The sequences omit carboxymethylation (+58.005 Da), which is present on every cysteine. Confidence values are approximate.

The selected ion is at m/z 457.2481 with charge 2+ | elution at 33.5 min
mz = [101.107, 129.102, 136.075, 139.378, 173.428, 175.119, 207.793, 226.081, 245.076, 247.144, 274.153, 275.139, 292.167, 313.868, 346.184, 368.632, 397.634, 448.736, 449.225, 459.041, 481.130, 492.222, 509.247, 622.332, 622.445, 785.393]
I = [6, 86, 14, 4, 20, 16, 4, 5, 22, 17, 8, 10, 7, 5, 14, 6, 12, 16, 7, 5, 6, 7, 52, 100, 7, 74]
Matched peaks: 175.119 -> y1, 346.184 -> y3, 509.247 -> y4, 622.332 -> y5, 785.393 -> y6, 292.167 -> b2, 492.222 -> y4-NH3, 274.153 -> b2-H2O, 275.139 -> b2-NH3, 101.107 -> a1, 448.736 -> prec-NH3++, 136.075 -> immonium Y
Proposed peptides:
  KYIYGNR (99%)
Modifications: none
Elemental formula: C42H64N12O11
Error: -0.1 ppm
Matched intensity: 61%
Backbone bonds with an ion: 5 of 6
From protein: Cell surface A33 antigen (Gpa33, Q9JKA5)
Organism: Mus musculus
Measured neutral mass: 912.482 Da

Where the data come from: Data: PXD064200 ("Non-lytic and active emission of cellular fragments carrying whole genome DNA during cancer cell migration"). Organism: Mus musculus. Protease used: trypsin. The peptides were measured on Orbitrap Fusion.